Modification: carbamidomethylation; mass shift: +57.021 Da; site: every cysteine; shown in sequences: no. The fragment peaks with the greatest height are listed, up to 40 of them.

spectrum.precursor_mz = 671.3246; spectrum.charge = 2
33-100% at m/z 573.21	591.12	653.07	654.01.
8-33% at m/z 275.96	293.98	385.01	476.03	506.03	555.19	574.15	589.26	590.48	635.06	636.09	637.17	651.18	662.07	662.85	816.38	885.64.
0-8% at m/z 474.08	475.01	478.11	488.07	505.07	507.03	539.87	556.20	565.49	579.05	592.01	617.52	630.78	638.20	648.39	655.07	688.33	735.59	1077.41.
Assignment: YTNFQVDEIGR
Confidence: confident
Modified residues: none
Formula: C59H88N16O20
Monoisotopic mass: 1340.6361 Da
Error: -1.1 ppm
Bonds covered: 5 of 10
Order not shown by the fragments: Y1-T2, N3-F4, E8-R11
Identified fragments: y4 (474.08); y5 (589.26); b5-17 (637.17); b5-17 isotope (638.20); p-18^2 (662.07); y6 (688.33); y7 (816.38); y9 (1077.41)

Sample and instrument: Digest: trypsin. Ion dissociation was performed by CID. Low-resolution MS/MS; allow 0.5 m/z on fragment masses.